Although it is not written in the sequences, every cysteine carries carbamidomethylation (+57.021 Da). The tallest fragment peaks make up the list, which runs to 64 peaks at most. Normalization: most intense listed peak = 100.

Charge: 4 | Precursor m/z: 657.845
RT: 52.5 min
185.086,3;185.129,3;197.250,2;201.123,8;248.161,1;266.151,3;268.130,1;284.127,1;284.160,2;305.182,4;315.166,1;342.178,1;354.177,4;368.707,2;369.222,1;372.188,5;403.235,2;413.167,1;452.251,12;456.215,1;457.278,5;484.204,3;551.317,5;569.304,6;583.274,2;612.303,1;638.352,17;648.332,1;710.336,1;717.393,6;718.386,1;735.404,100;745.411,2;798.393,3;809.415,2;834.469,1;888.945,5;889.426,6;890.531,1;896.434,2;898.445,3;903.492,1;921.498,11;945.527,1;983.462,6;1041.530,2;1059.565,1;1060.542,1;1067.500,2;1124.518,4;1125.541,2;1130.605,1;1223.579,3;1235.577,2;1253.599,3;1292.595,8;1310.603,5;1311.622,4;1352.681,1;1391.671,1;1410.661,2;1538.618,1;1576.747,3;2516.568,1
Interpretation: SINGLGPDDKKPGEEAVSVPSVFGTK [90%]
Formula: C115H186N30O40
Theoretical neutral mass: 2627.3443 Da
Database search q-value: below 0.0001
Precursor neutral mass: 2627.351 Da
Order not shown by the fragments: S1-I2, L5-V17, T25-K26
Annotation:
185.086,3 ?;185.129,3 ?;197.250,2 ?;201.123,8 b2;248.161,1 y2;266.151,3 internal-SVP-H2O;268.130,1 ?;284.127,1 internal-PGE;284.160,2 internal-SVP;305.182,4 y3;315.166,1 b3;342.178,1 internal-NGLG;354.177,4 b4-H2O;368.707,2 ?;369.222,1 ?;372.188,5 b4;403.235,2 ?;413.167,1 internal-PGEE;452.251,12 y4;456.215,1 ?;457.278,5 ?;484.204,3 internal-PGEEA;551.317,5 y5;569.304,6 ?;583.274,2 internal-PGEEAV;612.303,1 ?;638.352,17 y6;648.332,1 ?;710.336,1 ?;717.393,6 y7-H2O;718.386,1 ?;735.404,100 y7;745.411,2 ?;798.393,3 ?;809.415,2 ?;834.469,1 y8;888.945,5 b18-H2O++;889.426,6 b18-NH3++;890.531,1 ?;896.434,2 ?;898.445,3 ?;903.492,1 y9-H2O;921.498,11 y9;945.527,1 ?;983.462,6 ?;1041.530,2 ?;1059.565,1 ?;1060.542,1 ?;1067.500,2 ?;1124.518,4 ?;1125.541,2 ?;1130.605,1 ?;1223.579,3 ?;1235.577,2 ?;1253.599,3 ?;1292.595,8 ?;1310.603,5 ?;1311.622,4 ?;1352.681,1 ?;1391.671,1 b14-NH3;1410.661,2 ?;1538.618,1 ?;1576.747,3 ?;2516.568,1 ?

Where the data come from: This one is from Sordaria macrospora. Proteins were subjected to digestion with trypsin.